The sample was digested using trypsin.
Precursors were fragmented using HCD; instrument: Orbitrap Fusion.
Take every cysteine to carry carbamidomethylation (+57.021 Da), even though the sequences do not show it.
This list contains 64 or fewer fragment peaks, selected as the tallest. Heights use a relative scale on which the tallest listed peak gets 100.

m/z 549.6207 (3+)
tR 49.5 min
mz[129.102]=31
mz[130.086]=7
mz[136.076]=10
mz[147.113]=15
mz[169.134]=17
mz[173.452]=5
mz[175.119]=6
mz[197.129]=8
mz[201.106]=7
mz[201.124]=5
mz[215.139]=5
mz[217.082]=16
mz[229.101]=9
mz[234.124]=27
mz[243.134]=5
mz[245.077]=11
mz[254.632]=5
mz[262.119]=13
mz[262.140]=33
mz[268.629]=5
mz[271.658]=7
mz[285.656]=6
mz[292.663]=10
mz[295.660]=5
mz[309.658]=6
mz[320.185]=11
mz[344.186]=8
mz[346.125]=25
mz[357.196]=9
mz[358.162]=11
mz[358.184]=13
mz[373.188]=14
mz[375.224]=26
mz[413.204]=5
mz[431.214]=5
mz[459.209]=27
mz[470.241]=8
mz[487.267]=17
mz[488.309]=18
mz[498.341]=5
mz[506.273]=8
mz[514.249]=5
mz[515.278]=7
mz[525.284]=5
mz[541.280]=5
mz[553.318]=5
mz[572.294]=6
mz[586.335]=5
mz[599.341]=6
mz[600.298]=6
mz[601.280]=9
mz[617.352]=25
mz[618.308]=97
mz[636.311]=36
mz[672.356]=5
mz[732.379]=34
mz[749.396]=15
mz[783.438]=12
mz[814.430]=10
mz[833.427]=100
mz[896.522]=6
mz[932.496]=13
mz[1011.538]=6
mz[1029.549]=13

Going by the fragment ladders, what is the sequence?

Precursor neutral mass is 1645.840 Da (m/z 549.6207, charge state 3+).

y ladder, starting at 19.018 for water plus a proton, read from the C-terminus:
y1 147.113: +128.095 = K
y2 262.140: +115.027 = D
y3 375.224: +113.084 = L/I
y4 488.309: +113.085 = L/I
y5 617.352: +129.043 = E
y6 732.379: +115.027 = D
y7 833.427: +101.048 = T
y8 932.496: +99.069 = V
y9 1029.549: +97.053 = P
From the final y ion to the full peptide (MH+): 617.30 = a stretch of undetermined residues

b-ion ladder, read starting at the N-terminus, from a single proton (1.007):
b2 262.119: +261.112 = a mass that would fit F + N
b4 487.267: +225.148 = a mass that would fit K + P
b5 618.308: +131.041 = M
b7 814.430: +196.122 = a mass that would fit P + V

That gives <261.112><225.148>MPVTDELLDK; these steps do not settle the rest. L = Leu or Ile.

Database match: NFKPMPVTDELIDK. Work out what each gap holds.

261.112 = NF (calculated 261.111)
225.148 = KP (calculated 225.148)
Whole peptide: calculated 1645.839 Da, measured 1645.840.

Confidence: secure
Ion assignments: y1-H2O at 129.102 | y1-NH3 at 130.086 | y1 at 147.113 | internal-PV-CO at 169.134 | internal-PV at 197.129 | internal-PM-CO at 201.106 | internal-VT at 201.124 | internal-EL-CO at 215.139 | internal-TD at 217.082 | internal-PM at 229.101 | a2 at 234.124 | internal-EL at 243.134 | internal-DE at 245.077 | b2 at 262.119 | y2 at 262.140 | b5++ at 309.658 | internal-TDE at 346.125 | internal-KPM at 357.196 | internal-DEL at 358.162 | b6++ at 358.184 | b3-NH3 at 373.188 | y3 at 375.224 | internal-PVTD at 413.204 | internal-TDEL at 459.209 | b4-NH3 at 470.241 | b4 at 487.267 | y4 at 488.309 | y9-H2O++ at 506.273 | y9++ at 515.278 | y5-H2O at 599.341 | b5-H2O at 600.298 | b5-NH3 at 601.280 | y5 at 617.352 | b5 at 618.308 | y6 at 732.379 | b7 at 814.430 | y7 at 833.427 | y8 at 932.496 | y9-H2O at 1011.538 | y9 at 1029.549